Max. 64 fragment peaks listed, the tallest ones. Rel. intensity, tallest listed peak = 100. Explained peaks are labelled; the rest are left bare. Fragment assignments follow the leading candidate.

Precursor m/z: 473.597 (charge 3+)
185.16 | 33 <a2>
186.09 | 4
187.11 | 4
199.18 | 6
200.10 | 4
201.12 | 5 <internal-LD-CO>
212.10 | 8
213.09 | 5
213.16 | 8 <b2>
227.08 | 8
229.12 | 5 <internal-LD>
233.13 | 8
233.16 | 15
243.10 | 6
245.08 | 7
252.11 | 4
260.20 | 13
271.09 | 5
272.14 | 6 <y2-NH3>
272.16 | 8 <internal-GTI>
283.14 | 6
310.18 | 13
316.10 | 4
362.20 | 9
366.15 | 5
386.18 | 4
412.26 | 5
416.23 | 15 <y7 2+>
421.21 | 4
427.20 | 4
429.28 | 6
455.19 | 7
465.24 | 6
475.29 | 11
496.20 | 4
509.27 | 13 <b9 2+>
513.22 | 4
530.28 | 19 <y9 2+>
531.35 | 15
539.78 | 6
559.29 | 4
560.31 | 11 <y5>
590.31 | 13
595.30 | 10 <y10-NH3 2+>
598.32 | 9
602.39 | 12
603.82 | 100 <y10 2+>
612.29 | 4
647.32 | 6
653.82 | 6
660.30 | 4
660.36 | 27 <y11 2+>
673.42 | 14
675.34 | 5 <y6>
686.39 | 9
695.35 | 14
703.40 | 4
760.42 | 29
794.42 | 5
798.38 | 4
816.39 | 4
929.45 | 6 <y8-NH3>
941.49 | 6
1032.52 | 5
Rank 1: VLFLDRDGTINR (firm)
Calculated monoisotopic mass: 1417.7678 Da
Share of listed intensity explained: 43%
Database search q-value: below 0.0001
From protein: D-glycero-D-manno-heptose-1,7-bisphosphate 7-phosphatase (gmhB, Q8KAY7)
Organism: Chlorobaculum tepidum
Order not shown by the fragments: L4-D5, G8-T9, I10-R12

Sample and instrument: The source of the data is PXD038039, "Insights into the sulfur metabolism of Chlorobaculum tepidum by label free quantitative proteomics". The sample under study is from Chlorobaculum tepidum TLS. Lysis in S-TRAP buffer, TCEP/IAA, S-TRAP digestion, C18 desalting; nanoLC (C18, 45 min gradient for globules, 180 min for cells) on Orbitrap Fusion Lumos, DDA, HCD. Sample conditions: material: whole cell lysate; time: 40 hours post incubation. Digest: trypsin. The fragmentation method was HCD.